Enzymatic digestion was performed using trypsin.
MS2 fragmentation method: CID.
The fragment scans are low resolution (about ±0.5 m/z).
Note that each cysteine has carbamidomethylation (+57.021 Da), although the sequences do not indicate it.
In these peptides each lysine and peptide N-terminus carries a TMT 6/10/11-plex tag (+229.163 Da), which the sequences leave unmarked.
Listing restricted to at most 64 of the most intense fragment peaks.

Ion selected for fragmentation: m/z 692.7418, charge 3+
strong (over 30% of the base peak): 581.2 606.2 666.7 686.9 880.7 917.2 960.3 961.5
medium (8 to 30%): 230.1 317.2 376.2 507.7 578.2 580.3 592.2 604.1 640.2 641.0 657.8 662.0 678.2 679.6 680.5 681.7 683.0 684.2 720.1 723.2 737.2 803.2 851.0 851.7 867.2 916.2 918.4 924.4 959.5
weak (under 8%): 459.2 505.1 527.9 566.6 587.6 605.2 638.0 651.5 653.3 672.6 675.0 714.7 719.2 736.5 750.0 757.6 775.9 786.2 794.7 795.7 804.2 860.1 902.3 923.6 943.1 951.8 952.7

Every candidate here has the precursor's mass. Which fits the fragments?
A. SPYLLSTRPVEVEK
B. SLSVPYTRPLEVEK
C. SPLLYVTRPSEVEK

C, which is SPLLYVTRPSEVEK.

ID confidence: 0.99
Peak assignments:
317.2 → b1
376.2 → y1
459.2 → y6++
505.1 → y2
580.3 → b8++
587.6 → y8++
604.1 → y3
640.2 → b4
686.9 → p-H2O+++
737.2 → b11++
803.2 → b5 or y5-NH3
851.0 → b13++
880.7 → y13++
902.3 → b6
917.2 → y6
918.4 → y6 isotope